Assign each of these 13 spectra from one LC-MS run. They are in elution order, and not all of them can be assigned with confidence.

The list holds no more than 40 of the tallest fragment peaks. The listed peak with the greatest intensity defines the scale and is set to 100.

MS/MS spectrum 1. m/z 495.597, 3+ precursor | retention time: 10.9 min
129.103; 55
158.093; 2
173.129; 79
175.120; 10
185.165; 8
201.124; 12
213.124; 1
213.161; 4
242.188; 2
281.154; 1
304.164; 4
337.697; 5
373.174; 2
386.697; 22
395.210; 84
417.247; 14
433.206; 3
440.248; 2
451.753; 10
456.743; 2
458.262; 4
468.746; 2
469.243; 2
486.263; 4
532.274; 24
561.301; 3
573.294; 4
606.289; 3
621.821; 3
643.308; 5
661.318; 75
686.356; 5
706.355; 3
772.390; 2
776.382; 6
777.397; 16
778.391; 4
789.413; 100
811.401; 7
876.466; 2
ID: IEERAPDIKEER
Estimated probability: 99%
Neutral mass: 1483.769 Da
Stretches of unproven order: E2-P6
Ions assigned:
* 158.093 = y1-NH3
* 175.120 = y1
* 242.188 = internal IK
* 281.154 = y4++
* 304.164 = y2
* 337.697 = y5++
* 386.697 = y6-NH3++
* 395.210 = y6++
* 433.206 = y3
* 561.301 = y4
* 686.356 = y11++
* 772.390 = y6-NH3
* 789.413 = y6
* 811.401 = b7
Likely co-fragmented peptide: SIKEDIER, 2+, precursor 495.27. Ions: b2 201.124, y3 417.247, b4 458.262, y4 532.274, b5 573.294, y5 661.318

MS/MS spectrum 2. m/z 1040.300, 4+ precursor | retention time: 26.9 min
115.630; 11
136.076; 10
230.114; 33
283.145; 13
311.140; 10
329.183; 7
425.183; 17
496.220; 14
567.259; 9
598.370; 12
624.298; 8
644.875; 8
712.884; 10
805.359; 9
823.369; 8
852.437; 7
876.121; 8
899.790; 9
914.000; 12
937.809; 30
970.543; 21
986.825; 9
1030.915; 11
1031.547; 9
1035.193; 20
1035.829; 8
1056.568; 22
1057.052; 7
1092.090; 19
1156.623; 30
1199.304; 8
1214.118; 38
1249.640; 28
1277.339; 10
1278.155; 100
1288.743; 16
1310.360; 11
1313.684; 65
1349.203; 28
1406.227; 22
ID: TQVSFEYVDGKPVRINNVVVSTQHKDSASQADIIDAVK
Estimated probability: 60%
Neutral mass: 4157.171 Da
Ions assigned:
* 136.076 = imm Y
* 230.114 = b2
* 329.183 = b3
* 1056.568 = y20++
* 1199.304 = y33+++
* 1277.339 = y35+++
* 1310.360 = y36+++
Likely co-fragmented peptide: YFNAAGADEAGDIGESHKPETHLIPNVLR, 3+, precursor 1041.19. Ions: b2 311.140, b3 425.183, b4 496.220, b5 567.259, y5 598.370, y11 1288.743

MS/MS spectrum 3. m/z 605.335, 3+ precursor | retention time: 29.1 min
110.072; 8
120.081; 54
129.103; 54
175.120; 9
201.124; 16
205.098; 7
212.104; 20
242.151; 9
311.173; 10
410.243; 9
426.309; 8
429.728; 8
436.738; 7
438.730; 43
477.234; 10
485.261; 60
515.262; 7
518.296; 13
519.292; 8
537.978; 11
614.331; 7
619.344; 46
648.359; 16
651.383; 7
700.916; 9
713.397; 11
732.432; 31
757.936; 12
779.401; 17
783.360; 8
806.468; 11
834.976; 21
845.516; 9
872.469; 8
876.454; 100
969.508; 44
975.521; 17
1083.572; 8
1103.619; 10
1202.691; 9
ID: KLHFADEQIITTLER
Estimated probability: 90%
Neutral mass: 1812.983 Da
Stretches of unproven order: K1-Q8, T12-E14
Ions assigned:
* 110.072 = imm H
* 120.081 = imm F
* 175.120 = y1
* 518.296 = y4
* 619.344 = y5
* 732.432 = y6
* 845.516 = y7

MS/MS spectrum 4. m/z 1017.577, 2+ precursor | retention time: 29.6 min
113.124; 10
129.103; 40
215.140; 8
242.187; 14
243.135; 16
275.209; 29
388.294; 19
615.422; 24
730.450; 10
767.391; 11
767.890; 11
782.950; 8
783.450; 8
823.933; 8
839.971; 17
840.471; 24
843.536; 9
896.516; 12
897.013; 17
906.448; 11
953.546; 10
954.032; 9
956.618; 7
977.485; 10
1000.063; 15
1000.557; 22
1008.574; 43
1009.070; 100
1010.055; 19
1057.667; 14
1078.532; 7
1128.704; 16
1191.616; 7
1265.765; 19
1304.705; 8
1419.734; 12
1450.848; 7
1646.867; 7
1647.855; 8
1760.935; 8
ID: ELINNGQHATLLDNILKK
Estimated probability: 99%
Neutral mass: 2033.139 Da
Stretches of unproven order: E1-L2, G6-Q7
Ions assigned:
* 129.103 = y1-H2O
* 215.140 = a2
* 242.187 = internal LK
* 243.135 = b2
* 275.209 = y2
* 388.294 = y3
* 615.422 = y5
* 730.450 = y6
* 767.391 = b14++
* 767.890 = b14++ 13C
* 782.950 = y14++
* 783.450 = y14++ 13C
* 823.933 = b15++
* 839.971 = y15++
* 840.471 = y15++ 13C
* 843.536 = y7
* 896.516 = y16++
* 897.013 = y16++ 13C
* 906.448 = b8
* 956.618 = y8
* 977.485 = b9
* 1008.574 = parent-H2O++
* 1009.070 = parent-NH3++
* 1057.667 = y9
* 1078.532 = b10
* 1128.704 = y10
* 1191.616 = b11
* 1265.765 = y11
* 1304.705 = b12
* 1419.734 = b13
* 1450.848 = y13
* 1646.867 = b15

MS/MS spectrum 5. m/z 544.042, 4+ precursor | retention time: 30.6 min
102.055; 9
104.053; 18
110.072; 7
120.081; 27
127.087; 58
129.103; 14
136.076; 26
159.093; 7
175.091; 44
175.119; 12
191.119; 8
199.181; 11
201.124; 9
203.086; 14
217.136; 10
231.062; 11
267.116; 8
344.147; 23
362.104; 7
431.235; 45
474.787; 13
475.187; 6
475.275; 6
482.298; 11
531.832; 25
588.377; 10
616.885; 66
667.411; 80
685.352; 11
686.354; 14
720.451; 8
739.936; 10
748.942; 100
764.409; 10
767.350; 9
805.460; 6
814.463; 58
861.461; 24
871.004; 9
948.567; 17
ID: AMDDLMYTGLVSRPIHVVR
Estimated probability: 99%
Neutral mass: 2172.139 Da
Stretches of unproven order: A1-M2, S12-R13, P14-V18
Ions assigned:
* 104.053 = imm M
* 110.072 = imm H
* 136.076 = imm Y
* 175.091 = a2
* 175.119 = y1
* 203.086 = b2
* 231.062 = internal DD
* 344.147 = internal DDL
* 362.104 = internal MDD
* 475.187 = internal MDDL
* 482.298 = y8++
* 531.832 = y9++
* 588.377 = y10++
* 616.885 = y11++
* 667.411 = y12++
* 720.451 = y6
* 739.936 = y13-H2O++
* 748.942 = y13++
* 805.460 = y14-H2O++
* 814.463 = y14++
* 871.004 = y15++

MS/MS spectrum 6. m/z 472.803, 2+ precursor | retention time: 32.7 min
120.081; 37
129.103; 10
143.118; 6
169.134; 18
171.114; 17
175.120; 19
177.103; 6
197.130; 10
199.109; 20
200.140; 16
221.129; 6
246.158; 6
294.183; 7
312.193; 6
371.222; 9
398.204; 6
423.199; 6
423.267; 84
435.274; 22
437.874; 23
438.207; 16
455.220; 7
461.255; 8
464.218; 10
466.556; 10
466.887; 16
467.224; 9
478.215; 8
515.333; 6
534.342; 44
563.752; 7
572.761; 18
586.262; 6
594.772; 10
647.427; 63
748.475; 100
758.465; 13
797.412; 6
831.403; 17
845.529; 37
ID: VPTLVFIR
Estimated probability: 99%
Neutral mass: 943.591 Da
Stretches of unproven order: F6-I7
Ions assigned:
* 120.081 = imm F
* 169.134 = a2
* 171.114 = internal PT-CO
* 175.120 = y1
* 197.130 = b2
* 199.109 = internal PT
* 294.183 = internal PTL-H2O
* 312.193 = internal PTL
* 423.267 = y7++
* 435.274 = y3
* 534.342 = y4
* 647.427 = y5
* 748.475 = y6
* 845.529 = y7

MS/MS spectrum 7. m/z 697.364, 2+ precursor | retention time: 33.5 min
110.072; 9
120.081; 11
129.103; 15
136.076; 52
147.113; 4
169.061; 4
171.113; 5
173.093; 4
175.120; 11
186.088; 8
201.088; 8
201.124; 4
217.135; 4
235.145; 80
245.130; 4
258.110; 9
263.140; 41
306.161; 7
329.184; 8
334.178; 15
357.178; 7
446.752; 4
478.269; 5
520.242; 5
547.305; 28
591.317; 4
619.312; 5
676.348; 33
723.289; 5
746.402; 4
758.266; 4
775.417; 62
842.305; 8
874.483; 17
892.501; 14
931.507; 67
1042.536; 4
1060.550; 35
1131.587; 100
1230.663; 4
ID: YVAEGVVEGMLAR
Estimated probability: 99%
Neutral mass: 1392.713 Da
Stretches of unproven order: G9-A12
Ions assigned:
* 136.076 = imm Y
* 171.113 = internal VA
* 173.093 = internal AE-CO
* 175.120 = y1
* 201.088 = internal AE
* 235.145 = a2
* 245.130 = b2-H2O
* 258.110 = internal AEG
* 263.140 = b2
* 334.178 = b3
* 357.178 = internal VAEG
* 520.242 = b5
* 547.305 = y5
* 591.317 = a6
* 619.312 = b6
* 676.348 = y6
* 775.417 = y7
* 874.483 = y8
* 931.507 = y9
* 1042.536 = y10-H2O
* 1060.550 = y10
* 1131.587 = y11
* 1230.663 = y12

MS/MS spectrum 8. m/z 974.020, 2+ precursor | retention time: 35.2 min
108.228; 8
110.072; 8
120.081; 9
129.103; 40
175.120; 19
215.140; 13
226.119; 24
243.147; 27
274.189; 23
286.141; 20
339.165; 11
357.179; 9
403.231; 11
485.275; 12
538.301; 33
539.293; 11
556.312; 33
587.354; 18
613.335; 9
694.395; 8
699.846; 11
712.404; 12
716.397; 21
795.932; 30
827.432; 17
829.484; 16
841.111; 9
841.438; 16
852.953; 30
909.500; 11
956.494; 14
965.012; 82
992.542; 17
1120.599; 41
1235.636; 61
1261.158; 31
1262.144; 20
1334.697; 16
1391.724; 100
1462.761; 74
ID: ELNKAGVDQYIEALEVR
Estimated probability: 99%
Neutral mass: 1946.025 Da
Stretches of unproven order: A13-L14
Ions assigned:
* 175.120 = y1
* 215.140 = a2
* 243.147 = internal NK
* 274.189 = y2
* 339.165 = b3-H2O
* 357.179 = b3
* 403.231 = y3
* 485.275 = b4
* 538.301 = b5-H2O
* 556.312 = b5
* 587.354 = y5
* 613.335 = b6
* 694.395 = b7-H2O
* 712.404 = b7
* 716.397 = y6
* 795.932 = y14++
* 827.432 = b8
* 829.484 = y7
* 852.953 = y15++
* 909.500 = y16++
* 965.012 = parent-H2O++
* 992.542 = y8
* 1120.599 = y9
* 1235.636 = y10
* 1334.697 = y11
* 1391.724 = y12
* 1462.761 = y13

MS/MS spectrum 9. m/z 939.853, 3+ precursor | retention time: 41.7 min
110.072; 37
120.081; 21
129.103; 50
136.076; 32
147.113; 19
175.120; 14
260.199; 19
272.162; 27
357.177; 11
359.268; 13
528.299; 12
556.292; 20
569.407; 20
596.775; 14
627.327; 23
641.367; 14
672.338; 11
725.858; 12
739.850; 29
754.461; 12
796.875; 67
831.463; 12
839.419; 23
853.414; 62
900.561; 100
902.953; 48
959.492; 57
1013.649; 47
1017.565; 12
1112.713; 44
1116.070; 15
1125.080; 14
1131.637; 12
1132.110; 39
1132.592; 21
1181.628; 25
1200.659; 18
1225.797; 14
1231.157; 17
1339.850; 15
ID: SALFHAMKEYYHNIVLPFSPIVLK
Estimated probability: 99%
Neutral mass: 2816.537 Da
Stretches of unproven order: S1-L3, F4-H5, M7-H12, P17-S19, P20-I21
Ions assigned:
* 110.072 = imm H
* 120.081 = imm F
* 129.103 = y1-H2O
* 136.076 = imm Y
* 147.113 = y1
* 260.199 = y2
* 272.162 = b3
* 359.268 = y3
* 528.299 = a5
* 556.292 = b5
* 569.407 = y5
* 627.327 = b6
* 641.367 = internal PFSPIV
* 739.850 = b12++
* 796.875 = b13++
* 853.414 = b14++
* 900.561 = y8
* 902.953 = b15++
* 959.492 = b16++
* 1013.649 = y9
* 1112.713 = y10
* 1116.070 = b19-H2O++
* 1125.080 = b19++
* 1131.637 = y19++
* 1225.797 = y11
* 1339.850 = y12

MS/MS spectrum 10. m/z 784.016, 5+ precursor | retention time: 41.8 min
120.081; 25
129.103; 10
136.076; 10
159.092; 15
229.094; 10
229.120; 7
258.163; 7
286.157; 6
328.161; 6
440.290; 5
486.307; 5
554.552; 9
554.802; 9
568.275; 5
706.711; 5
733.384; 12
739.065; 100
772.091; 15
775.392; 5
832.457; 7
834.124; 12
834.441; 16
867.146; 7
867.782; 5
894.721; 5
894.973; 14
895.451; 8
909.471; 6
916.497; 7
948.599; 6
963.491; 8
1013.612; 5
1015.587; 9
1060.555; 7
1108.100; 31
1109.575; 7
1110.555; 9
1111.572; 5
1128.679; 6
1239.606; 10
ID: LDLPEGANVFNFVWVPGGSKGDGDKIVTLTDTERLR
Estimated probability: 60%
Neutral mass: 3915.044 Da
Ions assigned:
* 120.081 = imm F
* 159.092 = imm W
* 229.120 = b2
* 258.163 = internal VW-CO
* 286.157 = internal VW
* 568.275 = internal PEGANV
* 706.711 = y20+++
* 739.065 = y21+++
* 772.091 = y22+++
* 834.124 = y23+++
* 867.146 = y24+++
* 894.973 = y16++
* 909.471 = b9
* 1108.100 = y21++

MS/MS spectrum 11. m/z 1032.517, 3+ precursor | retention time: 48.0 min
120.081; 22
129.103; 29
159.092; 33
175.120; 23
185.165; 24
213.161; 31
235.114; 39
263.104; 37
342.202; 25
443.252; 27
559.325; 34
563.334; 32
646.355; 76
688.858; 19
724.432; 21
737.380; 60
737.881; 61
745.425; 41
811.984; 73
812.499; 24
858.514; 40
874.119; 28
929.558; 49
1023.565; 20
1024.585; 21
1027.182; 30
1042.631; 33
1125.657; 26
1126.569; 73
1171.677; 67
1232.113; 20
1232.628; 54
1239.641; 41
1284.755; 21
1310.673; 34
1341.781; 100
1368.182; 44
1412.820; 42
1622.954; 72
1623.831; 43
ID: DFVDGVSGQFRDLWPHLGVEYDQFIR
Estimated probability: 90%
Neutral mass: 3094.529 Da
Stretches of unproven order: D1-F2, V3-V6, S7-W14, G18-D22, Q23-I25
Ions assigned:
* 120.081 = imm F
* 159.092 = imm W
* 175.120 = y1
* 263.104 = b2
* 563.334 = y4
* 688.858 = y11++
* 737.380 = y12++
* 737.881 = y12++ 13C
* 1126.569 = y9
* 1232.113 = y20++
* 1239.641 = y10
Likely co-fragmented peptide: IVETPLAGIEIAIVSPSLSR, 2+, precursor 1033.11. Ions: b2 213.161, b3 342.202, b4 443.252, y5 559.325, y6 646.355, b7 724.432, y7 745.425, y8 858.514, y10 1042.631, y11 1171.677, y12 1284.755, y13 1341.781, y14 1412.820, y16 1622.954

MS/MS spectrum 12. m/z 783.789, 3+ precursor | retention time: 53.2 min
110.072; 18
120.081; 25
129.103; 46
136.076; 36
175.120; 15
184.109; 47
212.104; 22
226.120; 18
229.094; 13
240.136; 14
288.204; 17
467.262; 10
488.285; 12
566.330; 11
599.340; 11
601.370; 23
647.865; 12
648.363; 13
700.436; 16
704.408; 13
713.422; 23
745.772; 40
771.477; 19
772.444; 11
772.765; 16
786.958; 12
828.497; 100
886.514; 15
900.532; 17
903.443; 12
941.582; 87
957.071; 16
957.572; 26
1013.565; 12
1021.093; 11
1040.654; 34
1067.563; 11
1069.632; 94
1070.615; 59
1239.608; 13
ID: NPPQLQVFQEKVLGAVIAELR
Estimated probability: 99%
Neutral mass: 2348.345 Da
Stretches of unproven order: Q6-V7, Q9-K11, A18-E19
Ions assigned:
* 120.081 = imm F
* 175.120 = y1
* 184.109 = a2
* 212.104 = b2
* 226.120 = internal PQ
* 288.204 = y2
* 467.262 = internal PQLQ
* 488.285 = y4
* 566.330 = internal PQLQV
* 601.370 = y5
* 700.436 = y6
* 713.422 = y13++
* 745.772 = y20+++
* 771.477 = y7
* 786.958 = y14++
* 828.497 = y8
* 900.532 = y16++
* 941.582 = y9
* 957.071 = y17++
* 957.572 = y17++ 13C
* 1021.093 = y18++
* 1040.654 = y10
* 1069.632 = y19++

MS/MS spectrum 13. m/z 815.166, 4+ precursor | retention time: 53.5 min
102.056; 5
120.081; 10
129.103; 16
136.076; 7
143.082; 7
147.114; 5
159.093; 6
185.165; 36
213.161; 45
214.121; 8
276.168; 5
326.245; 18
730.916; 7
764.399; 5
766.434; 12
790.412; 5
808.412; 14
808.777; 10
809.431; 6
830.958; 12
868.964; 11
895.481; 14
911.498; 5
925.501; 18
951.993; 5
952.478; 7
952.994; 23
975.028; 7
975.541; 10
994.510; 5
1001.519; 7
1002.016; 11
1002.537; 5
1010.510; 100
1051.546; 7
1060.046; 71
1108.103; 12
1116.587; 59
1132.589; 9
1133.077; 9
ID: EGANPDRVIRELSELGLVAEDWGGDTIFAK
Estimated probability: 60%
Neutral mass: 3256.635 Da
Ions assigned:
* 102.056 = a1
* 120.081 = imm F
* 129.103 = y1-H2O
* 147.114 = y1
* 159.093 = imm W
* 790.412 = y8-H2O
* 808.412 = y8
* 868.964 = b16++
* 925.501 = b17++
* 952.478 = b9
* 975.028 = b18++
* 994.510 = y9
* 1002.016 = b19-NH3++
* 1132.589 = b21++

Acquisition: Organisms in this study: Nitratidesulfovibrio vulgaris str. Hildenborough and Methanococcus maripaludis S2. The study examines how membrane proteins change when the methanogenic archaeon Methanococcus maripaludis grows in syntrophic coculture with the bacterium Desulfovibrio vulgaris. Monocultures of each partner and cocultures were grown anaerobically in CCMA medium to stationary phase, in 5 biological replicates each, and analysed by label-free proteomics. Cleaved with trypsin. Fragmentation was carried out by HCD, with Orbitrap Exploris 480 as the instrument.